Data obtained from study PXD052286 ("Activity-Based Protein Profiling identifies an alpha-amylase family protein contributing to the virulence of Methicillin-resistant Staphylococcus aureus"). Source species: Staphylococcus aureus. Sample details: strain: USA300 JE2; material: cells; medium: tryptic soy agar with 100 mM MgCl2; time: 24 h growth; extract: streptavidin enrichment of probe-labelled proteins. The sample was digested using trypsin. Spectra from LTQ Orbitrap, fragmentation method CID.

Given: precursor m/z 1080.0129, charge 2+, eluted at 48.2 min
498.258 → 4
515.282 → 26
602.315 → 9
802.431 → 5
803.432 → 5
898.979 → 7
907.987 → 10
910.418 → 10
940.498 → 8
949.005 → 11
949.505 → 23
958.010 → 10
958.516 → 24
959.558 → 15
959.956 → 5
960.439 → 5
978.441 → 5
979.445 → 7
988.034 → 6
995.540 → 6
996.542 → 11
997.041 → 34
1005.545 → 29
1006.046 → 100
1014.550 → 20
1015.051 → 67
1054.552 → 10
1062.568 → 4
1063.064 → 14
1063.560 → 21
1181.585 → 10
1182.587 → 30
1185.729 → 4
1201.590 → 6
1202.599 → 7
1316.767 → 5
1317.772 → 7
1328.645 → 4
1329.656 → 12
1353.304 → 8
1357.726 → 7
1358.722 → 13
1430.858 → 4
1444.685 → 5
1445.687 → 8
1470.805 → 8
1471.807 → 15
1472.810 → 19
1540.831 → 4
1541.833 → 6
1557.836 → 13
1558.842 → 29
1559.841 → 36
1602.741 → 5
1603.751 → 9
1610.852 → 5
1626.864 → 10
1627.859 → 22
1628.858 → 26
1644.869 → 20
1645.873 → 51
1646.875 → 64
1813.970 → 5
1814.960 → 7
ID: EIVSEGTDFPDFDAALAAYK (0.60)
Measured neutral mass: 2158.011 Da
Fragment ions:
ion	m/z
b9-18	960.44
b9	978.44
y11	1181.59
y12	1328.65